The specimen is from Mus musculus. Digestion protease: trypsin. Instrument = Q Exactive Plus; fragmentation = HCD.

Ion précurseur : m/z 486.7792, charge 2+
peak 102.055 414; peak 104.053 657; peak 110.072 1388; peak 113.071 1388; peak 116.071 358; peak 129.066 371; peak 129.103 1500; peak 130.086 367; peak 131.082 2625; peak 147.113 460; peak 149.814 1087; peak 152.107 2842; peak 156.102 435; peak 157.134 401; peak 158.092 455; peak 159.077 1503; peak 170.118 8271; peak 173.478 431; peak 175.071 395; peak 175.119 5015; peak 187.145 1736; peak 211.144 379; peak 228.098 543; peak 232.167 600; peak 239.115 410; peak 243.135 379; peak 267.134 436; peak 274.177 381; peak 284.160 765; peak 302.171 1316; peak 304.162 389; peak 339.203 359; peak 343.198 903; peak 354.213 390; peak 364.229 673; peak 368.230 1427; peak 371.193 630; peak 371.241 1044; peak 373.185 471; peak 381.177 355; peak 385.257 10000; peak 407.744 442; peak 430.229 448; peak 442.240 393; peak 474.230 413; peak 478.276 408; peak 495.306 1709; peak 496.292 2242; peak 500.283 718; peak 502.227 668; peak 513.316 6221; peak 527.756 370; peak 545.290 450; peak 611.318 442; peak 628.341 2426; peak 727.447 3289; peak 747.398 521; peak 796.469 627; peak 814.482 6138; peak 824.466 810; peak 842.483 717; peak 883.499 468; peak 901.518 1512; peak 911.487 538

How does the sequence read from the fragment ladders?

The precursor appears at m/z 486.7792 with charge 2+; its neutral mass is 971.544 Da.

From the C-terminus, the y series, with water plus one proton (19.018) as its origin:
y1 175.119: +156.101 = R
y3 385.257: +210.138 = a gap that fits L/I + P (order open)
y4 513.316: +128.059 = Q
y 727.447: +214.131 = a gap that fits L/I + T (order open)
y 814.482: +87.035 = S
y 901.518: +87.036 = S
MH+ exceeds the last y ion by 71.03, corresponding to A

Together the steps give ASS{214.131}Q{210.138}R, with each open stretch written as its mass.

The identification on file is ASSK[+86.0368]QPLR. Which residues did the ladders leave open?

K[+86.0368] weighs 214.132, for the gap of 214.131.
PL weighs 210.137, for the gap of 210.138.
The peptide's calculated mass is 971.540 Da.

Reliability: 90%
Peak assignments: 131.082 = a(2), 158.092 = y(1)-17, 159.077 = b(2), 175.071 = int(SS), 175.119 = y(1), 211.144 = int(PL), 228.098 = b(3)-18, 274.177 = int(SK[+86.0368]-28), 284.160 = int(SK[+86.0368]-18), 302.171 = int(SK[+86.0368]), 339.203 = int(QPL), 343.198 = int(K[+86.0368]Q), 364.229 = y(5)^2+, 368.230 = y(3)-17, 385.257 = y(3), 407.744 = y(6)^2+, 430.229 = int(SK[+86.0368]Q), 495.306 = y(4)-18, 496.292 = y(4)-17, 513.316 = y(4), 727.447 = y(5), 796.469 = y(6)-18, 814.482 = y(6), 883.499 = y(7)-18, 901.518 = y(7)